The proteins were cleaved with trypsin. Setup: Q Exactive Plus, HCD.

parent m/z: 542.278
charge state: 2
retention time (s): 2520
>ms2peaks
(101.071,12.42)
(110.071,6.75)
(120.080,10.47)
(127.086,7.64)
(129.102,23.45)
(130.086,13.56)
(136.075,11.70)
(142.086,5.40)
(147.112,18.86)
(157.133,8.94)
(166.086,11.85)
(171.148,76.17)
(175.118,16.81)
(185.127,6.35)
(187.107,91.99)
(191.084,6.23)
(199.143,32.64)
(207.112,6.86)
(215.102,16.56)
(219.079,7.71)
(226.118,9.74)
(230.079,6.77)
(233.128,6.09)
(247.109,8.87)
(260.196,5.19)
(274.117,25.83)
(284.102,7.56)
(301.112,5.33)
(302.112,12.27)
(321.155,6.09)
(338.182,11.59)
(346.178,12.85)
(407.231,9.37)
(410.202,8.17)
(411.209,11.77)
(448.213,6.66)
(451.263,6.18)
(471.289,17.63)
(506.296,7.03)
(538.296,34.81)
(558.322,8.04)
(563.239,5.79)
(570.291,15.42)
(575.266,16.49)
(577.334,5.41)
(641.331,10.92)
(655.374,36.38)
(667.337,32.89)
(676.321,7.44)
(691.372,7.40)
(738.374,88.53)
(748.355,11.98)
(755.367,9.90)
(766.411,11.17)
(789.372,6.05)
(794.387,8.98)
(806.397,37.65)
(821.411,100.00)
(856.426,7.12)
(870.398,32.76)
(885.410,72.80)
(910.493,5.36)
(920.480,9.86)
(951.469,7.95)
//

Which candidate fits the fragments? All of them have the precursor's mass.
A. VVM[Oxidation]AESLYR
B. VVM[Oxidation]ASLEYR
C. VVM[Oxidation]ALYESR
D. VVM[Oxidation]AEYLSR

A = VVM[Oxidation]AESLYR.

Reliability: firm, 99%
Annotation:
136.075: imm(Y)
171.148: a(2)+
175.118: y(1)+
199.143: b(2)+
321.155: y(2)-NH3+
338.182: y(2)+
346.178: b(3)+
451.263: y(3)+
538.296: y(4)+
667.337: y(5)+
738.374: y(6)+
821.411: y(7)-CH4SO+
885.410: y(7)+
920.480: y(8)-CH4SO+